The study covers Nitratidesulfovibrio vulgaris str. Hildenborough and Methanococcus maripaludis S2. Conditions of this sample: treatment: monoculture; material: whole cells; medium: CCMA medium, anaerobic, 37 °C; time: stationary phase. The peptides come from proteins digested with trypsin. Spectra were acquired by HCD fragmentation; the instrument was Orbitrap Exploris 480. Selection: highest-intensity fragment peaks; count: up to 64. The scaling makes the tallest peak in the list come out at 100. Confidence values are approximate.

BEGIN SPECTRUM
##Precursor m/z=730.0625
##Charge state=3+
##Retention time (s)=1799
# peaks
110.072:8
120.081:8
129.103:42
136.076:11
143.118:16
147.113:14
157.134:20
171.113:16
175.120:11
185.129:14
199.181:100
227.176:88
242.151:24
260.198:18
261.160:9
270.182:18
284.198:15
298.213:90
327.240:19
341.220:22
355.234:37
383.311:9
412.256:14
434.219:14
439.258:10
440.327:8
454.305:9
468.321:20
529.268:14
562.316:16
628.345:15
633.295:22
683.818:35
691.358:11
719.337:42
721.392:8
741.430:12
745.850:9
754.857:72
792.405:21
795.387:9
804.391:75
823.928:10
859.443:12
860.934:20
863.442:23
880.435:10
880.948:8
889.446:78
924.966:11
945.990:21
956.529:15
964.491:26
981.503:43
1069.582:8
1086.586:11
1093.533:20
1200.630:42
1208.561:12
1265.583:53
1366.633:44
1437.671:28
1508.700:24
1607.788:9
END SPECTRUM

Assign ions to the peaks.
| m/z | ion |
|---|---|
| 175.120 | y1 |
| 434.219 | y3 |
| 562.316 | y4 |
| 691.358 | y5 |
| 792.405 | y6 |
| 863.442 | y7 |
| 964.491 | y8 |
| 1093.533 | y9 |
| 1208.561 | y10 |
| 1265.583 | y11 |
| 633.295 | y11++ |
| 1366.633 | y12 |
| 683.818 | y12++ |
| 1437.671 | y13 |
| 719.337 | y13++ |
| 1508.700 | y14 |
| 754.857 | y14++ |
| 1607.788 | y15 |
| 804.391 | y15++ |
| 860.934 | y16++ |
| 889.446 | y17++ |
| 945.990 | y18++ |
| 981.503 | y19++ |
| 227.176 | b2 |
| 298.213 | b3 |
| 468.321 | b5 |
| 745.850 | y14-H2O++ |
| 795.387 | y15-H2O++ |
| 880.435 | y17-H2O++ |
| 199.181 | a2 |
| 440.327 | a5 |
| 143.118 | internal IG-CO |
| 157.134 | internal IA-CO |
| 171.113 | internal IG |
| 185.129 | internal IA |
| 242.151 | internal AIG |
| 270.182 | internal GIV |
| 284.198 | internal IGI |
| 341.220 | internal GIVA |
| 355.234 | internal IAIG |

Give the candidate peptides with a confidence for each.
1) LIAIGIVAATGDETATEKQMR (0.99)